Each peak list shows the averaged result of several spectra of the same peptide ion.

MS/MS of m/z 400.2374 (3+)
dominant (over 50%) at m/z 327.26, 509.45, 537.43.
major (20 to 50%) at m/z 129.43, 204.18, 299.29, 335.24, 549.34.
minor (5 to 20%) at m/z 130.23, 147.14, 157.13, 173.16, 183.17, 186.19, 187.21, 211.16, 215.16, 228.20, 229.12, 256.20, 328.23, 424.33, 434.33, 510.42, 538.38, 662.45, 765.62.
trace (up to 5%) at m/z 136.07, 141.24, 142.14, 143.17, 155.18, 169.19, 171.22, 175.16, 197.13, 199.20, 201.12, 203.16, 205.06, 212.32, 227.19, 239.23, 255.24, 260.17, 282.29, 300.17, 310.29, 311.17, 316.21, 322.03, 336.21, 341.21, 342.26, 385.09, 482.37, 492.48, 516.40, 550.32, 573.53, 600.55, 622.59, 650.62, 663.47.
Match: RVAPLLDVMGK
Match confidence: 0.99
Molecular formula: C53H95N15O14S
Matched intensity: 60%
Bonds covered: 9 of 10
Residues whose order the peaks leave open: R1-V2
Peak identities: 327.26 (b3), 537.43 (b5), 204.18 (y2), 335.24 (y3), 299.29 (a3), 549.34 (y5), 187.21 (y2-NH3), 147.14 (y1), 434.33 (y4), 186.19 (y2-H2O), 538.38 (b5 isotope), 662.45 (y6), 228.20 (a2), 256.20 (b2), 424.33 (b4), 765.62 (b7), 550.32 (y5 isotope), 239.23 (b2-NH3), 310.29 (b3-NH3), 663.47 (y6 isotope), 650.62 (b6)

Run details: Taxon: Zea mays. Fragment ions were generated by HCD. MS2 resolution: low (0.5 m/z tolerance).